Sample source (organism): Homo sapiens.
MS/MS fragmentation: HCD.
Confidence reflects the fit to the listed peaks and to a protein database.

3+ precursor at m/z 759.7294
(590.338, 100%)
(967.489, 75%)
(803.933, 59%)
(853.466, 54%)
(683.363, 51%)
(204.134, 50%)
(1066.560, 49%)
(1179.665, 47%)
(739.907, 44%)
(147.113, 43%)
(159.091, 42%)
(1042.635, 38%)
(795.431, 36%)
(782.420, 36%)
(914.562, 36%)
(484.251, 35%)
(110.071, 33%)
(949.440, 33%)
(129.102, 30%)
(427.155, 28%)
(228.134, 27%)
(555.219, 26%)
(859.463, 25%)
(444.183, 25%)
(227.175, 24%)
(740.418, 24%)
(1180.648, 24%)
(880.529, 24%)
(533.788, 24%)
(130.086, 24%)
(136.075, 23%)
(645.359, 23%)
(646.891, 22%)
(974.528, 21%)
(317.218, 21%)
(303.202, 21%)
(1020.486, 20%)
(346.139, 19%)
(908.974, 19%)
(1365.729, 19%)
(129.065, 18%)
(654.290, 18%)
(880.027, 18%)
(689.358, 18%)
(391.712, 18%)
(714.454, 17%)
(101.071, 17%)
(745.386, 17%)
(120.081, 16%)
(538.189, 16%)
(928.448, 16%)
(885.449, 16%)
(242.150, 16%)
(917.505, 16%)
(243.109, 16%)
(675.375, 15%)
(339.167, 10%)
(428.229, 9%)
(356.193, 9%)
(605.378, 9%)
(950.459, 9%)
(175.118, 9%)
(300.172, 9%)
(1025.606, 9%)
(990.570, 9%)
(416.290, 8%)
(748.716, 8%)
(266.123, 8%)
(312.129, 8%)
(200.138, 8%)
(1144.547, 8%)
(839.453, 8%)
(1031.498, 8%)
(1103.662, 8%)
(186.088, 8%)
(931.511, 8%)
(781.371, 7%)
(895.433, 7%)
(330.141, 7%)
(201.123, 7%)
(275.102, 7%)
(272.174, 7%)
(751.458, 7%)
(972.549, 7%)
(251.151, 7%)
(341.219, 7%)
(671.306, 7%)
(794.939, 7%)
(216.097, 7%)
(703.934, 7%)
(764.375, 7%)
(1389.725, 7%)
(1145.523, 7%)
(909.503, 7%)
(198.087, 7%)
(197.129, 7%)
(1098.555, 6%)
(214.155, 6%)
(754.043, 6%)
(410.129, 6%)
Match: AGSNNQVQLWLVGQHGEAALGK
Reliability: very strong, 99%
Elemental formula: C99H157N31O31; Bonds covered: 16 of 21; Measured neutral mass: 2276.166 Da; Residues the ladder does not order: A1-G2, G13-Q14, G16-A19
Annotation:
590.338,y(12)²⁺
967.489,y(10)
803.933,y(15)²⁺
853.466,y(16)²⁺
683.363,y(13)²⁺
204.134,y(2)
1066.560,y(11)
1179.665,y(12)
739.907,y(14)²⁺
147.113,y(1)
159.091,imm(W)
795.431,y(15)-NH3²⁺
782.420,y(8)
484.251,y(10)²⁺
110.071,imm(H)
129.102,y(1)-H2O
427.155,b(5)-NH3
228.134,int. QV
555.219,b(6)-NH3
444.183,b(5)
533.788,y(11)²⁺
130.086,y(1)-NH3
645.359,y(7)
974.528,y(18)²⁺
317.218,y(3)
908.974,y(17)-NH3²⁺
1365.729,y(13)
129.065,b(2)
654.290,b(7)-NH3
391.712,y(8)²⁺
101.071,a(2)
242.150,int. QL
917.505,y(17)²⁺
243.109,int. NQ
428.229,int. QLW
356.193,int. QVQ
950.459,y(10)-NH3
300.172,int. LW
266.123,int. QH
312.129,b(4)-H2O
200.138,int. QV-CO
186.088,int. GQ
781.371,b(8)-H2O
895.433,b(9)-NH3
330.141,b(4)
272.174,int. LW-CO
341.219,int. VQL
671.306,b(7)
794.939,y(15)-H2O²⁺
216.097,b(3)
198.087,b(3)-H2O
214.155,int. QL-CO
754.043,p-NH3³⁺